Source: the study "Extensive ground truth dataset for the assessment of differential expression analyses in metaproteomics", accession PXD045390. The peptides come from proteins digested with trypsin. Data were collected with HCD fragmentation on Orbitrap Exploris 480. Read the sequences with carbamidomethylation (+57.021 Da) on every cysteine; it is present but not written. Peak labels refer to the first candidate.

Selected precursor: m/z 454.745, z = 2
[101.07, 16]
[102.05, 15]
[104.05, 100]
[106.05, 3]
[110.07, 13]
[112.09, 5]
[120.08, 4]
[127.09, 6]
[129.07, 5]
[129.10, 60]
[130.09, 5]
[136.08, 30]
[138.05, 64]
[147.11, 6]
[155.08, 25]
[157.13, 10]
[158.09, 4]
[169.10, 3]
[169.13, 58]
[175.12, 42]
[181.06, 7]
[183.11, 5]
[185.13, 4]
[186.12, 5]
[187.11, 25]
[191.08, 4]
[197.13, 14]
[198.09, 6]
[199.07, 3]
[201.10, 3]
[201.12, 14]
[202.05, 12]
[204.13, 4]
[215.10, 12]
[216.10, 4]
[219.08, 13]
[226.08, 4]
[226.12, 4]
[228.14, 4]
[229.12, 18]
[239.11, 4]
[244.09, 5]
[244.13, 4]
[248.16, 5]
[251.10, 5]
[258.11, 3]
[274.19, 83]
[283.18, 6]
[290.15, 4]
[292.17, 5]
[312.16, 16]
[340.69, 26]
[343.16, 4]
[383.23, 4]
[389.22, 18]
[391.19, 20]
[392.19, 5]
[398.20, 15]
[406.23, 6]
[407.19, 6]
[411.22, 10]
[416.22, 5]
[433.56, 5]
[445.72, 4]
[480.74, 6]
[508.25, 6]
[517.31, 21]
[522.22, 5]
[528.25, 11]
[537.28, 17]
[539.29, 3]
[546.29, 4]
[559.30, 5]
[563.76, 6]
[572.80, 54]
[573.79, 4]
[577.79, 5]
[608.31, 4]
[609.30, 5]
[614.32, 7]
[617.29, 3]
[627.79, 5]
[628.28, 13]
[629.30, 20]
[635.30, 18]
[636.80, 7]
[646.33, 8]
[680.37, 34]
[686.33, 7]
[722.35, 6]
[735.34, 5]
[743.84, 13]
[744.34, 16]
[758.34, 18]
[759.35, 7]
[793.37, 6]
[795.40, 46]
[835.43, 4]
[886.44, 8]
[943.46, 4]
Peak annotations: 112.09 is immonium R-NH3, 136.08 is immonium Y, 158.09 is y1-NH3, 175.12 is y1, 201.12 is a2, 229.12 is b2, 274.19 is y2, 340.69 is y5²⁺, 389.22 is y3, 398.20 is y6²⁺, 407.19 is DYK internal, 517.31 is y4, 522.22 is DYKD internal, 635.30 is b5, 680.37 is y5, 795.40 is y6
Peptide: IDYKDVR [99%]
PTMs: none; Cleavages seen: 6 of 6; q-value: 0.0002; Species: Rhizobium johnstonii; Precursor neutral mass: 907.475 Da